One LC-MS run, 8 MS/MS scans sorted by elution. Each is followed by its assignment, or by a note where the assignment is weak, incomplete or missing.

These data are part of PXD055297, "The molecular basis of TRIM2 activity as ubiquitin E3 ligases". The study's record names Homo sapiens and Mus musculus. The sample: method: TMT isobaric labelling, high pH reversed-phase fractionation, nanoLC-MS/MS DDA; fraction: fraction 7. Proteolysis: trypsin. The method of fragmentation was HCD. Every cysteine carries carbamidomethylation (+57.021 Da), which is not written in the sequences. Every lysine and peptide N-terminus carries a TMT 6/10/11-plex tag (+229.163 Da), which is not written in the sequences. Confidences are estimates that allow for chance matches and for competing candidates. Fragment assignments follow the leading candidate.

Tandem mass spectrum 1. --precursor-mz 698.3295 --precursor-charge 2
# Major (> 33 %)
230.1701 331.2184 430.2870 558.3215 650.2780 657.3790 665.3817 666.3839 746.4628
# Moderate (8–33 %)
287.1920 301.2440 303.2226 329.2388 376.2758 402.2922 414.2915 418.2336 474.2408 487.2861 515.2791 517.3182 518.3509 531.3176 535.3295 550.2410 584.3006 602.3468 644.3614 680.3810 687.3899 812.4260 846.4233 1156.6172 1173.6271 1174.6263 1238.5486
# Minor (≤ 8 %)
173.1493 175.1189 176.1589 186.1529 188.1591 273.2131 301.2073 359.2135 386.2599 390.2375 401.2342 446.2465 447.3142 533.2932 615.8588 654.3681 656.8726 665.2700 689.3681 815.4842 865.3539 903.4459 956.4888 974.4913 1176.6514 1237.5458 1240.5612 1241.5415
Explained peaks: y1+ 175.1189; y5+ 550.2410; y6+ 665.2700; y8+ 865.3539; b1+ 287.1920; b2+ 418.2336; b3+ 531.3176; b4+ 602.3468; b6+ 846.4233; b7+ 903.4459; b8+ 974.4913; a2+ 390.2375; tag ion 230.1701
Top hit: GMLAEDGASCR (90%)

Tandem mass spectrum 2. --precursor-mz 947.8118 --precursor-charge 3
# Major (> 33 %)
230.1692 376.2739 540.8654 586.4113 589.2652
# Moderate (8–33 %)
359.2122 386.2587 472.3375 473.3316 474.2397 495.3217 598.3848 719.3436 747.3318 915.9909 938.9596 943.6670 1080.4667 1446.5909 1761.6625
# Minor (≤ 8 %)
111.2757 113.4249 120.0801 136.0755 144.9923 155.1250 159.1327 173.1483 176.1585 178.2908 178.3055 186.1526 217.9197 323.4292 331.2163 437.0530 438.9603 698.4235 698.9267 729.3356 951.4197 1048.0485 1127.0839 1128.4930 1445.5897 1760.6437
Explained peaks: y1+ 376.2739; y3+ 586.4113; y4+ 943.6670; y4++ 472.3375; y5++ 540.8654; y6++ 598.3848; y8++ 698.4235; b1+ 359.2122; b2+ 474.2397; b3+ 589.2652; b5+ 747.3318; b7+ 951.4197; b8+ 1080.4667; b11+ 1445.5897; a1+ 331.2163; a5+ 719.3436; int(HK) 495.3217; immonium F 120.0801; immonium Y 136.0755; tag ion 230.1692; y8++ 13C 698.9267; b11+ 13C 1446.5909
Top hit: EDDGTFGEYSDAEDHKPLK via the M+1 peak (99%)

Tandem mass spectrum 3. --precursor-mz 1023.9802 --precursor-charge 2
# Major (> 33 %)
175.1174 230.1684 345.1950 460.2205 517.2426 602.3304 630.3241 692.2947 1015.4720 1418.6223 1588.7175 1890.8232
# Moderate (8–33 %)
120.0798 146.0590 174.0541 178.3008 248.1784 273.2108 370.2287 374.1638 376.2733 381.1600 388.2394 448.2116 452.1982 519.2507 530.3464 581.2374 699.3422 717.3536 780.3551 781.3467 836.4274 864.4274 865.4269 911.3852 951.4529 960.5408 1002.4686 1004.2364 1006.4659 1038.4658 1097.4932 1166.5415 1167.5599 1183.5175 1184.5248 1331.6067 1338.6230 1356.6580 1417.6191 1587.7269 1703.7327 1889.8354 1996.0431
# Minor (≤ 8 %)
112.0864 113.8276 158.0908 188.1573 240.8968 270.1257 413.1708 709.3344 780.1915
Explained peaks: y1+ 175.1174; y4+ 448.2116; y5+ 519.2507; y7+ 780.3551; y11+ 1183.5175; y13+ 1417.6191; y15+ 1587.7269; b1+ 345.1950; b2+ 460.2205; b3+ 517.2426; b4+ 630.3241; b5+ 717.3536; b6+ 864.4274; b7+ 951.4529; b9+ 1166.5415; b11+ 1338.6230; y1-NH3+ 158.0908; y3-NH3+ 374.1638; y6-NH3+ 692.2947; b5-H2O+ 699.3422; a4+ 602.3304; a6+ 836.4274; precursor-NH3++ 1015.4720; immonium R-NH3 112.0864; immonium F 120.0798; tag ion 230.1684; b6+ 13C 865.4269
Top hit: DDGISFSSQTAW[Trp->Kynurenin]AGSER (90%)

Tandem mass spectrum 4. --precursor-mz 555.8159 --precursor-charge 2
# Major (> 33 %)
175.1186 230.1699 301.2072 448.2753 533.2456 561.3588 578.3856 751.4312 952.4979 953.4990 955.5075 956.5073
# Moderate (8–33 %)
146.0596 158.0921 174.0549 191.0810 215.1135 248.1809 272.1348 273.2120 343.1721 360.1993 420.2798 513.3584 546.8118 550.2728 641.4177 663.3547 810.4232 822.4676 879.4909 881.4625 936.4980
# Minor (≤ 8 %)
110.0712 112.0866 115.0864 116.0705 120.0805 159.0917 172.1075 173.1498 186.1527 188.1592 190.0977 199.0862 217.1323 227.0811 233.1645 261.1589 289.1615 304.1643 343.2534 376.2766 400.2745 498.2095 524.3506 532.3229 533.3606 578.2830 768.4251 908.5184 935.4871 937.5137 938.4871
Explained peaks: y1+ 175.1186; y3+ 360.1993; y4+ 550.2728; y6+ 810.4232; b1+ 301.2072; b3+ 561.3588; b4+ 751.4312; b5+ 879.4909; y1-NH3+ 158.0921; y2-NH3+ 215.1135; y3-NH3+ 343.1721; y4-NH3+ 533.2456; a1+ 273.2120; a3+ 533.3606; precursor-H2O++ 546.8118; immonium R-NH3 112.0866; immonium F 120.0805; immonium W 159.0917; tag ion 230.1699
Top hit: ALFW[Trp->Kynurenin]QGR (70%); or something unlisted (30%)

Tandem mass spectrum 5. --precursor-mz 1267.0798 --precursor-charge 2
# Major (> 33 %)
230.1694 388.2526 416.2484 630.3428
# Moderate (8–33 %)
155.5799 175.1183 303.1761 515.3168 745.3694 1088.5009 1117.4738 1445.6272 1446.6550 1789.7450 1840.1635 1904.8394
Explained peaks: y1+ 175.1183; y2+ 303.1761; y11+ 1445.6272; b1+ 416.2484; b2+ 515.3168; b3+ 630.3428; b4+ 745.3694; b7+ 1088.5009; a1+ 388.2526; tag ion 230.1694
Top hit: WVN[Deamidated]DVEDSYGQQWTYEQR (90%)

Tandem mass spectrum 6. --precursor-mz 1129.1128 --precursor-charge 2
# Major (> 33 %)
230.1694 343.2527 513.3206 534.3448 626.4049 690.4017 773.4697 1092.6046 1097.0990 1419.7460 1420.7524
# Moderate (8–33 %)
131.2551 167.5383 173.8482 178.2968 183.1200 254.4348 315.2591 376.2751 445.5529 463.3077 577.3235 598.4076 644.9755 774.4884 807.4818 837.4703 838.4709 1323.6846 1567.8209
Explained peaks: y1+ 376.2751; y2+ 463.3077; y3+ 534.3448; y6+ 807.4818; y9+ 1092.6046; y12+ 1419.7460; b1+ 343.2527; b3+ 577.3235; b4+ 690.4017; b5+ 837.4703; b3-CH4SO+ 513.3206; b4-CH4SO+ 626.4049; b5-CH4SO+ 773.4697; a1+ 315.2591; tag ion 230.1694; b5+ 13C 838.4709; y12+ 13C 1420.7524
Top hit: LM[Oxidation]SIFPTEPSTSSVASK via the M+1 peak (99%)

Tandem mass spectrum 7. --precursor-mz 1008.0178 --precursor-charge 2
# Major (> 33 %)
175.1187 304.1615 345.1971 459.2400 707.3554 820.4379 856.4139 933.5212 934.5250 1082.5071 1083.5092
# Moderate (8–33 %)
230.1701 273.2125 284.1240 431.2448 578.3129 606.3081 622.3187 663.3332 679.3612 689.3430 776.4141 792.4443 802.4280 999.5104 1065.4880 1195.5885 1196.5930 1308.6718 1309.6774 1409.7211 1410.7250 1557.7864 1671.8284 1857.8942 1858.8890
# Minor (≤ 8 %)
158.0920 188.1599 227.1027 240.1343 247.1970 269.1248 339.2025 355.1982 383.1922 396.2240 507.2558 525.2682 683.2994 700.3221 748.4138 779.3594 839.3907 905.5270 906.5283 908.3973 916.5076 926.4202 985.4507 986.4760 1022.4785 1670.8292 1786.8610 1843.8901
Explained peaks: y1+ 175.1187; y2+ 304.1615; y6+ 700.3221; y8+ 856.4139; y9+ 985.4507; y10+ 1082.5071; y11+ 1195.5885; y12+ 1308.6718; y13+ 1409.7211; y15+ 1670.8292; b1+ 345.1971; b2+ 459.2400; b3+ 606.3081; b4+ 707.3554; b5+ 820.4379; b6+ 933.5212; y1-NH3+ 158.0920; y6-NH3+ 683.2994; y8-NH3+ 839.3907; y10-NH3+ 1065.4880; b4-H2O+ 689.3430; b5-H2O+ 802.4280; b6-NH3+ 916.5076; a2+ 431.2448; a3+ 578.3129; a4+ 679.3612; a5+ 792.4443; a6+ 905.5270; precursor-NH3++ 999.5104; int(PE) 227.1027; int(PEG) 284.1240; int(PEGV) 383.1922; tag ion 230.1701; a6+ 13C 906.5283; b6+ 13C 934.5250; y10+ 13C 1083.5092
Top hit: DNFTLIPEGVN[Ammonia-loss]GIEER (70%); or something unlisted (30%)

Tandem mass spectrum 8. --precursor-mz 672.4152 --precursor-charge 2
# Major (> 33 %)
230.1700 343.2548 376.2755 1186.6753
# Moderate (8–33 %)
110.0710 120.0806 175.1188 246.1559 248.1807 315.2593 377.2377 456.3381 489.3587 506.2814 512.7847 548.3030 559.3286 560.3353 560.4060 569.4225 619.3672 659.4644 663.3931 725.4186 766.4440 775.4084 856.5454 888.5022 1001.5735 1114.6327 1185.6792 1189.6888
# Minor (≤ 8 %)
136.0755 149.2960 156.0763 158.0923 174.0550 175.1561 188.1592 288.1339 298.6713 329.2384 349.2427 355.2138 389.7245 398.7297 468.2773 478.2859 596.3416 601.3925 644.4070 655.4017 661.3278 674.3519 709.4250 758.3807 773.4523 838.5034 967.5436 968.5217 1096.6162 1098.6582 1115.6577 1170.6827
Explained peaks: y1+ 175.1188; y2+ 246.1559; y6+ 775.4084; y7+ 888.5022; y8+ 1001.5735; b1+ 343.2548; b2+ 456.3381; b3+ 569.4225; b5+ 856.5454; y1-NH3+ 158.0923; y5-NH3+ 661.3278; y6-NH3+ 758.3807; a1+ 315.2593; tag ion 230.1700
Top hit: LLLPW[Trp->Kynurenin]LEAR (90%)